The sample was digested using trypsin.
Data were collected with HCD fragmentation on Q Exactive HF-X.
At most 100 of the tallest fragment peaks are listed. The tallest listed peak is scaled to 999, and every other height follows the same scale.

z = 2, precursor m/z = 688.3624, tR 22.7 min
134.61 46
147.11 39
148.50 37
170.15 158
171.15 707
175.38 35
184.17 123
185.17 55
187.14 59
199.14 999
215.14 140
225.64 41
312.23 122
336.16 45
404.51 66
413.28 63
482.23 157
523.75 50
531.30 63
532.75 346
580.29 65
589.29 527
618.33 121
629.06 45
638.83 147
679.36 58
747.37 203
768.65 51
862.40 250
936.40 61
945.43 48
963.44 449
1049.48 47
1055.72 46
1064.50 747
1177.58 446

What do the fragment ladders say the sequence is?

The precursor ion (m/z 688.3624, charge 2+) has a neutral mass of 1374.710 Da.

y series, C-terminal end first, starting from the mass of water plus a proton (19.018):
y1 147.11: +128.09 = K
y? 531.30: +384.19 = an unresolved gap
y? 618.33: +87.03 = S
y? 747.37: +129.04 = E
y? 862.40: +115.03 = D
y? 963.44: +101.04 = T
y? 1064.50: +101.06 = T
y? 1177.58: +113.08 = L/I
Mass difference, last y ion to MH+: 198.14 = possibly V + V

The b-ion series, read from the N-terminus, with a start of 1.007 (one proton):
b2 199.14: +198.13 = possibly V + V
b3 312.23: +113.09 = L/I
b4 413.28: +101.05 = T

These steps get as far as {198.13}LTTDES{384.19}K, leaving the gaps open. L = Leu or Ile.

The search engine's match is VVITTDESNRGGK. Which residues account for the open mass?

198.13 = VV (calculated 198.137)
384.19 = NRGG (calculated 384.187)
The peptide's calculated mass is 1374.710 Da.

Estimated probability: 0.99
Explained peaks: 199.14 b2 | 1064.50 y10 | 171.15 a2 | 589.29 y11²⁺ | 963.44 y9 | 1177.58 y11 | 532.75 y10²⁺ | 862.40 y8 | 747.37 y7 | 482.23 y9²⁺ | 638.83 y12²⁺ | 215.14 int. IT | 312.23 b3 | 618.33 y6 | 580.29 y11-H2O²⁺ | 413.28 b4 | 531.30 y5 | 187.14 int. IT-CO | 679.36 precursor-H2O²⁺ | 523.75 y10-H2O²⁺ | 945.43 y9-H2O | 147.11 y1